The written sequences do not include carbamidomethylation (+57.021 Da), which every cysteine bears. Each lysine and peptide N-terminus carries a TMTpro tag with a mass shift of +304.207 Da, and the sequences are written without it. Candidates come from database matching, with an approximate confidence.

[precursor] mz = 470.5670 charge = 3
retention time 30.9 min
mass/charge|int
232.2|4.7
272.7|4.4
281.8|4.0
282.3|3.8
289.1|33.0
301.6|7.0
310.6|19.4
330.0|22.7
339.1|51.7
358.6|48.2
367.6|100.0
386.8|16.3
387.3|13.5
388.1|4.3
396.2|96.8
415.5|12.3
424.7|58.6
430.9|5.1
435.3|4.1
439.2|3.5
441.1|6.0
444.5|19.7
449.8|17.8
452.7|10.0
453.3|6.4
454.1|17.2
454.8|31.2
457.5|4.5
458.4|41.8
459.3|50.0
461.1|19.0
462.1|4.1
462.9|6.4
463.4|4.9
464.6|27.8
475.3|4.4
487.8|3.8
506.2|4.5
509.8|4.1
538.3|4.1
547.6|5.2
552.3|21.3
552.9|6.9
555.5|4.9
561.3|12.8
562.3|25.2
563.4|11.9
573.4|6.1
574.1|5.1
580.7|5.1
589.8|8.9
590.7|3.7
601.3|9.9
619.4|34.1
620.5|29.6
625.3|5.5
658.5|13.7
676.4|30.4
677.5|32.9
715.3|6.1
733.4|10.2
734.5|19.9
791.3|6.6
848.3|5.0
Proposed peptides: {"SGGGGGGGGSWGGR": "99%"}
Calculated monoisotopic mass: 1408.6768 Da; Matched intensity: 53%; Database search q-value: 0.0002; From protein: Heterogeneous nuclear ribonucleoprotein A0 (Hnrnpa0, Q9CX86); Location: 273-286; Taxon: Mus musculus; Measured neutral mass: 1408.679 Da
Peak assignments: 367.6 is y8^2 or b7^2 | 396.2 is y9^2 or b8^2 | 339.1 is y7^2 | 459.3 is b10-H2O^2 | 619.4 is y6 | 289.1 is y3 | 677.5 is b6 | 676.4 is y7 | 464.6 is parent-H2O^3 | 562.3 is y5 | 330.0 is y7-H2O^2 | 734.5 is b7 | 561.3 is b11^2 | 733.4 is y8 | 452.7 is y11^2 | 601.3 is y6-H2O | 589.8 is b12^2 | 232.2 is y2 | 475.3 is y4 | 509.8 is y13^2

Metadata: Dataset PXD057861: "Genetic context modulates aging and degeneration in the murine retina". Organism of origin: Mus musculus. The sample: material: retina; mixed conditions: nine mouse strains at 4, 12 and 18 months, both sexes, plus pooled carrier channel. Enzymatic digestion was performed using trypsin. MS instrument: Orbitrap Eclipse | fragmentation: CID. Fragments were measured at unit resolution, so match them within 0.5 m/z.